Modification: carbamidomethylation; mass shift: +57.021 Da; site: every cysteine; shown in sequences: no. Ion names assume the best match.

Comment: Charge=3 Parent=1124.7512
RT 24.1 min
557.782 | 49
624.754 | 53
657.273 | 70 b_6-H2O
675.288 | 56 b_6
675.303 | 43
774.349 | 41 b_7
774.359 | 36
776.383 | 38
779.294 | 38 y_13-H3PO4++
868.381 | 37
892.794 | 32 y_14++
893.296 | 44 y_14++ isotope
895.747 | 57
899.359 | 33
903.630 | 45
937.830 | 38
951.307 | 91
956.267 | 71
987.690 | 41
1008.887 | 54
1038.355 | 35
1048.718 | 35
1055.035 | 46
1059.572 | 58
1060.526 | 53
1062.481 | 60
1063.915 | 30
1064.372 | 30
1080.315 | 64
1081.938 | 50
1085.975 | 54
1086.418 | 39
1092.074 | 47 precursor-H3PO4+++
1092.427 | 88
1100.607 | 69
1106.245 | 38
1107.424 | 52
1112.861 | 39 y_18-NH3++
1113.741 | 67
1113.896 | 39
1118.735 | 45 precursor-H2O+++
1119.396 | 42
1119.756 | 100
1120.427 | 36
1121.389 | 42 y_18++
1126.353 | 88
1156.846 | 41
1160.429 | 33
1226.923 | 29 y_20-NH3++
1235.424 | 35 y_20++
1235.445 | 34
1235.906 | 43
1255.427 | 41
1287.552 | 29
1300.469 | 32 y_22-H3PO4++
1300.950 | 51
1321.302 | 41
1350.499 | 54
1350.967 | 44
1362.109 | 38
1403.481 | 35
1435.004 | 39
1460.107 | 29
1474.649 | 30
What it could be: {"TEDESLVENNDNIDET[+79.9663]EGS[+79.9663]EEDDKENDK": "60%"}

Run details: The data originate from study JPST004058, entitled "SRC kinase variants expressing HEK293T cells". Taxon: Homo sapiens. Conditions of this sample: strain: HEK293T; material: cell lysate; extract: TiO2 phosphopeptide enrichment; genotype: GFP only (control). The digestion used trypsin.